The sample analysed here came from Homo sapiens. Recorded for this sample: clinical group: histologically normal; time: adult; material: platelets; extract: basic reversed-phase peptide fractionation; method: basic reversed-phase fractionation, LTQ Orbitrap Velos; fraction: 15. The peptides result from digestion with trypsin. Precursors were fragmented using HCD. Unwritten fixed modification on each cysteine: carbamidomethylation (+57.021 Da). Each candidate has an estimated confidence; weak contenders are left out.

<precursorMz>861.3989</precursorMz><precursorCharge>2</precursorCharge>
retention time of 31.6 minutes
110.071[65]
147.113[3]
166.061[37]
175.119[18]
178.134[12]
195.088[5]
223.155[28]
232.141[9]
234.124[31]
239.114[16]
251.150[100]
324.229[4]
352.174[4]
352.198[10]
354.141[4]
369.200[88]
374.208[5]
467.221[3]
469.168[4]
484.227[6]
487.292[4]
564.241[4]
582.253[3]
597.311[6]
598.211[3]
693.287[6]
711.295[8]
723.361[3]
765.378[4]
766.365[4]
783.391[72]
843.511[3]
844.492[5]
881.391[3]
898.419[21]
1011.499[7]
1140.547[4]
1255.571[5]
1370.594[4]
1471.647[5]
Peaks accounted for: {"175.119": "y1 +R", "232.141": "y2 +G", "369.200": "y3 +H", "484.227": "y4 +D", "597.311": "y5 +L", "783.391": "y6 +W", "898.419": "y7 +N[Deamidated]", "1011.499": "y8 +L", "1140.547": "y9 +E", "1255.571": "y10 +D", "1370.594": "y11 +D", "1471.647": "y12 +T", "251.150": "b2 +LH", "352.198": "b3 +T", "467.221": "b4 +D", "582.253": "b5 +D", "711.295": "b6 +E", "352.174": "y3-NH3", "765.378": "y6-H2O", "766.365": "y6-NH3", "881.391": "y7-NH3", "564.241": "b5-H2O", "693.287": "b6-H2O", "223.155": "a2", "195.088": "internal HG", "239.114": "internal HT", "354.141": "internal HTD", "469.168": "internal HTDD", "110.071": "H immonium"}
Candidate: LHTDDELN[Deamidated]WLDHGR, 0.99
Modified residues: deamidation on N8; Cleavages seen: 12 of 13; From protein: Talin-1 (TLN1, Q9Y490); Species: Homo sapiens; Neutral mass: 1720.783 Da; Order not fixed by the main ion series: L1-H2